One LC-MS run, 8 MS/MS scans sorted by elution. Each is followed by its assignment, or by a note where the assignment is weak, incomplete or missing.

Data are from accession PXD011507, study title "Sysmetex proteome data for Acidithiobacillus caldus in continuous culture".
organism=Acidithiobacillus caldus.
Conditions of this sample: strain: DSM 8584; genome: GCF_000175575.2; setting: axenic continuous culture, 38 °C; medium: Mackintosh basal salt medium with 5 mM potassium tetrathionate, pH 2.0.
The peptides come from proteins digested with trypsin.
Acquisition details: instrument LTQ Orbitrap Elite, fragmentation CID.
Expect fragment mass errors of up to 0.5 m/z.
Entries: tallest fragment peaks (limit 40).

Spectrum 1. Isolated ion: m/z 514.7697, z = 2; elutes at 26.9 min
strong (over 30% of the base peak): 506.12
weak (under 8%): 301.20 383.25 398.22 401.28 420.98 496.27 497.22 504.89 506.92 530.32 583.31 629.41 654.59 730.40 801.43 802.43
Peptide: QVAFAEHAR (confidence 99%)
Protein match: Chaperonin GroEL (groEL, A0A1E7YW66)
Peak annotations: 506.12 (prec-H2O(2+)); 801.43 (y7); 629.41 (b6-NH3); 583.31 (y5); 730.40 (y6); 383.25 (y3); 802.43 (y7 isotope)

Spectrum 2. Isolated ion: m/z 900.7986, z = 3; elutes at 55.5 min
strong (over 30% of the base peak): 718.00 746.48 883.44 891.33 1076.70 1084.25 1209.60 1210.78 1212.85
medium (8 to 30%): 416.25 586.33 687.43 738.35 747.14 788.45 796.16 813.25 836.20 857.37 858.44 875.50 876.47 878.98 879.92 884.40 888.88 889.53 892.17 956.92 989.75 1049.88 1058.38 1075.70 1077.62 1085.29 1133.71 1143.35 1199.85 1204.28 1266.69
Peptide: YISAVPHDNLVGPNFSNSTTGIIQR (confidence 99%)
Protein match: Porin (BAE27_04575, A0A1E7YPG6)
Peak annotations: 1084.25 (y20(2+)); 1212.85 (y23(2+)); 746.48 (y14(2+)); 1209.60 (b11); 883.44 (b8); 718.00 (y13(2+)); 1210.78 (b11 isotope); 1076.70 (y10); 1143.35 (b22(2+)); 687.43 (y6); 813.25 (b15(2+)); 586.33 (y5); 788.45 (y7); 416.25 (y3); 1199.85 (b23(2+)); 796.16 (y15(2+)); 875.50 (y8); 1266.69 (b12); 884.40 (b8 isotope); 876.47 (y8 isotope); 1133.71 (y21(2+)); 956.92 (b18(2+)); 1077.62 (y10 isotope)

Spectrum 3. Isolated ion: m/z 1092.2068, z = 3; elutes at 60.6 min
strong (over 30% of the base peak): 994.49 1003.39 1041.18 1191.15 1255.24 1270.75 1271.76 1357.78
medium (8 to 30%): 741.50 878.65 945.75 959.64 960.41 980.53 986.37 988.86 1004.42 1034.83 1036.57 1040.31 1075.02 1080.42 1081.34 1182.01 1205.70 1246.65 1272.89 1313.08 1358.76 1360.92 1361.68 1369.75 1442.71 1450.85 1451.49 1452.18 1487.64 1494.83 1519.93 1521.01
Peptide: GVFAYNDKPLVSIDFNHSPASSTYESSLTK (confidence 60%)
Peak annotations: 1270.75 (y12); 1003.39 (b18(2+)); 1271.76 (y12 isotope); 1357.78 (y13); 959.64 (b17(2+)); 1358.76 (y13 isotope); 1450.85 (y26(2+)); 1519.93 (b14); 1521.01 (b14 isotope); 1494.83 (y14); 878.65 (y16(2+))

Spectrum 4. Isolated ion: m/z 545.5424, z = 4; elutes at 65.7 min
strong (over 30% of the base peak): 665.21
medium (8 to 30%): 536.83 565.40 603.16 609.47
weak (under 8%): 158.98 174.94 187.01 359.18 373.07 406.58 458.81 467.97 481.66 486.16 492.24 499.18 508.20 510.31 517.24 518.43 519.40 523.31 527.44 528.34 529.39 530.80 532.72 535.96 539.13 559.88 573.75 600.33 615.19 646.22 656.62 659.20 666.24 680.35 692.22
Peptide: DAGELIHLLAQGSDRDTVLR (confidence 99%)
Peak annotations: 665.21 (y18(3+)); 603.16 (y5); 609.47 (y11(2+)); 565.40 (y15(3+) or y10-NH3(2+)); 646.22 (y17(3+)); 517.24 (b10(2+)); 573.75 (y10(2+)); 486.16 (b5)

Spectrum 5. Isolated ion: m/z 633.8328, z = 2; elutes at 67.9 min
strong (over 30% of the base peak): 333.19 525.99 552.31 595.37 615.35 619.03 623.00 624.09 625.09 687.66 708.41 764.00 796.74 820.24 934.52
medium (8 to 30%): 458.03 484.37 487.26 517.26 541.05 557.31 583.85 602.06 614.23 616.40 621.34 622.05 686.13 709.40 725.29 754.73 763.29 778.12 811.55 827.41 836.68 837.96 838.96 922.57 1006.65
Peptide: YPGIQLFDWK (confidence 99%)
Peak annotations: 934.52 (b8); 552.31 (y9(2+)); 708.41 (y5); 333.19 (y2); 595.37 (y4); 709.40 (y5 isotope); 1006.65 (y8)

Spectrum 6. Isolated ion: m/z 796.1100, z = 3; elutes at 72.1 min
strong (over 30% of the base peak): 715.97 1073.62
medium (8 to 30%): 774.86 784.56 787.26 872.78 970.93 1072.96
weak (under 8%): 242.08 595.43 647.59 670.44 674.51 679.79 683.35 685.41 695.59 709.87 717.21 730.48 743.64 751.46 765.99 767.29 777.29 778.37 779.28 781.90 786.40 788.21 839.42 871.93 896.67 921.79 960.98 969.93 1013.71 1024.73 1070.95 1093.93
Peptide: LQPGAELEPLAHSPVMLETLIK (confidence 90%)
Peak annotations: 715.97 (y20(3+)); 1072.96 (y20(2+)); 774.86 (y14(2+)); 839.42 (y15(2+)); 242.08 (b2); 1024.73 (y19(2+))

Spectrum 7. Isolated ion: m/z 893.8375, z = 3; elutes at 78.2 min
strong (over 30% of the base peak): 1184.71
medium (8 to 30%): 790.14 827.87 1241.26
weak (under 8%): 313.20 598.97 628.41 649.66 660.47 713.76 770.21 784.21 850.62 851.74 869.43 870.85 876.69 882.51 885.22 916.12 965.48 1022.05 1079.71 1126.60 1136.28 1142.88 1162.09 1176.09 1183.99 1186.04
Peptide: AQLPLDLVQYLQTPDREAVGALIR (confidence 90%)
Peak annotations: 790.14 (y21(3+)); 827.87 (y22(3+)); 965.48 (y17(2+)); 1183.99 (y21(2+)); 851.74 (y15(2+)); 1022.05 (y18(2+)); 649.66 (y12(2+)); 313.20 (b3); 1126.60 (y20-H2O(2+))

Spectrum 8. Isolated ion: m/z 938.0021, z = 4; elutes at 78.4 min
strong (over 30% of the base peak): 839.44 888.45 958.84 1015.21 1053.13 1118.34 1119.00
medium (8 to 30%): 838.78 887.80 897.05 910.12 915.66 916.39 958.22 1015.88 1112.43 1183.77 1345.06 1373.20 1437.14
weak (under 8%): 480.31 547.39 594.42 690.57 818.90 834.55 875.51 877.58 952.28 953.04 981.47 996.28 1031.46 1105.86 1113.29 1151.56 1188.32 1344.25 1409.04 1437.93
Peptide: NSPVPVIGIGAGPDTDAQVLVLHDVLGLSEHTPGFAR (confidence 90%)
Protein match: 3-methyl-2-oxobutanoate hydroxymethyltransferase (panB, A0A1E7YK82)
Peak annotations: 1118.34 (y33(3+)); 1015.21 (y30(3+)); 916.39 (b10-H2O); 915.66 (y26(3+)); 1183.77 (b24(2+)); 1437.14 (y28(2+)); 958.22 (y28(3+)); 1373.20 (y26(2+)); 547.39 (y5); 1344.25 (y25(2+)); 877.58 (b9); 594.42 (b6)